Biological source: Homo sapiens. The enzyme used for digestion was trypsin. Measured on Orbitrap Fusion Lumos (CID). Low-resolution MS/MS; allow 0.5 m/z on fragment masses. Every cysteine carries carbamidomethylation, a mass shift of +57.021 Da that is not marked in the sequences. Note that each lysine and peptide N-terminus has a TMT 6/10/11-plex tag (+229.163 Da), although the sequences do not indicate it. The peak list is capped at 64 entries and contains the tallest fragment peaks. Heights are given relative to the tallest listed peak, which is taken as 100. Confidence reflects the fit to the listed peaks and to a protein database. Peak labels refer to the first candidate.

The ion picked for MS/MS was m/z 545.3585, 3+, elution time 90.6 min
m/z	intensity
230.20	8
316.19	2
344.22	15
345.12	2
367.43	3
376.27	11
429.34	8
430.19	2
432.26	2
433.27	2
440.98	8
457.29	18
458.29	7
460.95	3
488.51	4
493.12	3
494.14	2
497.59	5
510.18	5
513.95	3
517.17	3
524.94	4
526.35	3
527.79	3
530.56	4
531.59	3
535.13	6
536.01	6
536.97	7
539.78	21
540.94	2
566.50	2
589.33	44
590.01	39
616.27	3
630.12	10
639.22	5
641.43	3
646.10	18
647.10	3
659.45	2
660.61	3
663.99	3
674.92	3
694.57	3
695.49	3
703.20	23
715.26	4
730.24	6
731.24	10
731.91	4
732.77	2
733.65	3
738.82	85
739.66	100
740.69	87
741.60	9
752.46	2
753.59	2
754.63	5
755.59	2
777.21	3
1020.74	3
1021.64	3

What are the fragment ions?
316.19 = a1+; 344.22 = b1+; 376.27 = y1+; 429.34 = a2+; 440.98 = y3++; 457.29 = b2+; 458.29 = b2+ M+1; 497.59 = y4++; 526.35 = a3+; 539.78 = precursor-H2O+++; 589.33 = y6++; 630.12 = b7++; 641.43 = b4+; 646.10 = y7++; 733.65 = y2+; 754.63 = b5+; 755.59 = b5+ M+1

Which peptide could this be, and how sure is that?
1. NLPSLFKK (very high)

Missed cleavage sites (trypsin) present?
1 found, after K7.

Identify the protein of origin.
Exportin-5 (XPO5, Q9HAV4), residues 1174 to 1181.